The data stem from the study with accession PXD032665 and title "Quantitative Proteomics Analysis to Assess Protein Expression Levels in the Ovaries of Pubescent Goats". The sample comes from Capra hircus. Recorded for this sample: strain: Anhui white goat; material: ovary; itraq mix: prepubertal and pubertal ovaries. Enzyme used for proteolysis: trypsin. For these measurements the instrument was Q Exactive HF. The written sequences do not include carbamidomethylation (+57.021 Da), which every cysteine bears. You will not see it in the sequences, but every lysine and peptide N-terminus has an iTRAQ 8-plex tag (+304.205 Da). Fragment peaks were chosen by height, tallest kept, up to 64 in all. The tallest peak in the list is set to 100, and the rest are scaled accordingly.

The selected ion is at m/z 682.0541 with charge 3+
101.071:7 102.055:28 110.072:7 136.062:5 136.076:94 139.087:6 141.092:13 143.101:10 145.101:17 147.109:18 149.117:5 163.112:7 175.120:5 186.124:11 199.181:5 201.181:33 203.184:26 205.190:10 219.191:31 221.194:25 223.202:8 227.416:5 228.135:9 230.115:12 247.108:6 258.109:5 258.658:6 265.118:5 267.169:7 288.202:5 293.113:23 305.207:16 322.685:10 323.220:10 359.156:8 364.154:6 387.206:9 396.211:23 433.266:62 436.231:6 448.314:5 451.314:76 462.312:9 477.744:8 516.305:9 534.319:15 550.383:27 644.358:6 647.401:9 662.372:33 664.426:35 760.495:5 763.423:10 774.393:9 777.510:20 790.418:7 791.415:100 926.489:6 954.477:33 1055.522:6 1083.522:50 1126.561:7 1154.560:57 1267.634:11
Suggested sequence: QTQEYEALLNVK (prob. 0.99)
Mods: only the fixed ones
Chemical formula: C77[13C]14H150N22[15N]2O28
Theoretical neutral mass: 2043.1462 Da
Precursor error: -2.8 ppm
Explained intensity: 66%
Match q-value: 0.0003
Assignments: 101.07 [immonium Q], 102.06 [immonium E], 136.08 [immonium Y], 228.14 [int LN], 265.12 [int EY-CO], 293.11 [int EY], 359.16 [int TQE], 433.27 [b1+], 451.31 [y1+], 516.31 [b2-H2O+], 534.32 [b2+], 550.38 [y2+], 644.36 [b3-H2O+], 647.40 [y3-NH3+], 662.37 [b3+], 664.43 [y3+], 760.50 [y4-NH3+], 763.42 [a4+], 774.39 [b4-NH3+], 777.51 [y4+], 791.42 [b4+], 926.49 [a5+], 954.48 [b5+], 1055.52 [a6+], 1083.52 [b6+], 1126.56 [a7+], 1154.56 [b7+], 1267.63 [b8+]